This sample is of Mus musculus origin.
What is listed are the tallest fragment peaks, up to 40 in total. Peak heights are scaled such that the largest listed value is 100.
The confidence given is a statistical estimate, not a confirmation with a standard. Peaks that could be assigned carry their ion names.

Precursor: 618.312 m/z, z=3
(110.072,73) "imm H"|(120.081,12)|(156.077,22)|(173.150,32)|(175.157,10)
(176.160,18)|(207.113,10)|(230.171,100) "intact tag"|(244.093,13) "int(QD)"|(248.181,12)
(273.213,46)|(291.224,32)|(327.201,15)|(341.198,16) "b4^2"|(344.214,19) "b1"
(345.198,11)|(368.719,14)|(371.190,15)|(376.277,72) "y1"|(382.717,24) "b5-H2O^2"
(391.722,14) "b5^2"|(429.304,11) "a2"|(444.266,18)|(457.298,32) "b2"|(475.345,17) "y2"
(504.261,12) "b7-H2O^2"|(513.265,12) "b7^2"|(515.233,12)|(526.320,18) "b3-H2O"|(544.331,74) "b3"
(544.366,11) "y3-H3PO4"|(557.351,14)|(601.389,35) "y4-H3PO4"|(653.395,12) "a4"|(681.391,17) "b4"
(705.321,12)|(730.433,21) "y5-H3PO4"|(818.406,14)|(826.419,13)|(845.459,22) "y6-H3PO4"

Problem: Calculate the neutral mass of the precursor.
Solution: That works out to 1851.914 Da: (m/z − 1.00728) × 3.

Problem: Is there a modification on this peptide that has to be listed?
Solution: Yes (a TMT 6/10/11-plex tag on the N-terminus, phosphorylation on S10 and a TMT 6/10/11-plex tag on K12).

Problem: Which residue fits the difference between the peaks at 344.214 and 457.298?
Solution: With a residue mass of 113.084, leucine or isoleucine (L/I) matches the gap of 113.084.

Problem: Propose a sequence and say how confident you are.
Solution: (+229.16)-NLSHTQDEGS(+79.97)VK(+229.16), 99%